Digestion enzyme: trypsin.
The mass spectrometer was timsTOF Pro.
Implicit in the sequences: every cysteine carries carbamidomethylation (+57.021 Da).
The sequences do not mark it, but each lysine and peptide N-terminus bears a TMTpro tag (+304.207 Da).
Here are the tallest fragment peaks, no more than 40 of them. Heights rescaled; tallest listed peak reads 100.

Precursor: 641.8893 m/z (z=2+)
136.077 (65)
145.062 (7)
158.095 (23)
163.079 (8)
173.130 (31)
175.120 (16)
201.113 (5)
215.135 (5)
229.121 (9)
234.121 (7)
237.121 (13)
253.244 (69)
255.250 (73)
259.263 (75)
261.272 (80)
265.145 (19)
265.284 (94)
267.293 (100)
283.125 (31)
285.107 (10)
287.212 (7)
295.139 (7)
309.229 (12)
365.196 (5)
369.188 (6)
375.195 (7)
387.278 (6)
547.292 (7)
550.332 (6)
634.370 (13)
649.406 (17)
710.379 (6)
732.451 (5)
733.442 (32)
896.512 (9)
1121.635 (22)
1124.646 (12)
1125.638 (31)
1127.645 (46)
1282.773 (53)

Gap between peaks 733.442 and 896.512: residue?
A gap of 163.070 fits tyrosine (Y), residue mass 163.063.

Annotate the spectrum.
175.120 (y1), 387.278 (y3), 550.332 (y4), 649.406 (y5), 634.370 (b3), 733.442 (b4), 896.512 (b5), 158.095 (y1-NH3), 1282.773 (p), 136.077 (Y immonium)

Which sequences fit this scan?
SLEVYLVR (98%)

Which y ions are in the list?
y1, y3, y4 and y5.

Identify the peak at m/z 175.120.
It is y1 at m/z 175.120: the last residue (R), charge 1+.

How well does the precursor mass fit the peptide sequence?
+1.8 ppm, based on a calculated m/z of 641.8881.

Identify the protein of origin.
Ubiquitin carboxyl-terminal hydrolase (Usp15, A0A061IRA2), residues 475 to 482 (shared; other genes: 2).